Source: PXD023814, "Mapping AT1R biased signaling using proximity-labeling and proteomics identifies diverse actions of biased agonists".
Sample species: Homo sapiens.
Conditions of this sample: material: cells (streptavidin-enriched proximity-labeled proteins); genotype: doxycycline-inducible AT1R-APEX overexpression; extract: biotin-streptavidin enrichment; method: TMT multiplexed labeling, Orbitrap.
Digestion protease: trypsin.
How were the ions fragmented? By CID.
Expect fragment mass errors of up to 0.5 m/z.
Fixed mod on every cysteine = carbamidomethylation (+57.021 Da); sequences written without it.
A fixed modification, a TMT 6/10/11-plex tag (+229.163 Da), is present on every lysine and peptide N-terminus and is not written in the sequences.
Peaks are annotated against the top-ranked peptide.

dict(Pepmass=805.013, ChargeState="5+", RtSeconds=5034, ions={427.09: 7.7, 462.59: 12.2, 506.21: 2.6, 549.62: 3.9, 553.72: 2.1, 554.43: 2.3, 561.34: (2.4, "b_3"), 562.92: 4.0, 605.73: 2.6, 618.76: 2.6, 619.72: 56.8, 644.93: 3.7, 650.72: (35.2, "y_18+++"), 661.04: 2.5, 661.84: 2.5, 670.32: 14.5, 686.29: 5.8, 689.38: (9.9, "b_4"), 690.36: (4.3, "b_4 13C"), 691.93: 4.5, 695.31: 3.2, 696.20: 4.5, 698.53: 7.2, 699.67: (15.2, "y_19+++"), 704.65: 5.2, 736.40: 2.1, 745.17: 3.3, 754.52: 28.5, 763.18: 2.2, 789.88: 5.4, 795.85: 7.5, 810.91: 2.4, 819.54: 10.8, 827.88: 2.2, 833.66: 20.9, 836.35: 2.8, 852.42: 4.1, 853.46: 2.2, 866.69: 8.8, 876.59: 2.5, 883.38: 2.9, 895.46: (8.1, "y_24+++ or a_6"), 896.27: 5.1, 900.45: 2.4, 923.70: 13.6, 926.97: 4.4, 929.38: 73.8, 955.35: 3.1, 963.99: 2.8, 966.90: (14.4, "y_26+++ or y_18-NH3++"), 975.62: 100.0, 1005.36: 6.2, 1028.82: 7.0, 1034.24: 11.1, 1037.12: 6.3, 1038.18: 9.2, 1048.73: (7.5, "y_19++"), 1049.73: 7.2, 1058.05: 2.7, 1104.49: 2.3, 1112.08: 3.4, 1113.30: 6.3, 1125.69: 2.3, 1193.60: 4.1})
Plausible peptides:
1. EMAQYASNITSVLCQFPSQQIANILDSHAATLNR	90%
Chemical formula: C170[13C]4H279N48[15N]O56S2; Explained intensity: 15%; Cleavages seen: 4 of 33; Taxon: Homo sapiens; Precursor neutral mass: 4020.029 Da; Order not shown by the fragments: E1-A3, Y5-Q15, P17-R34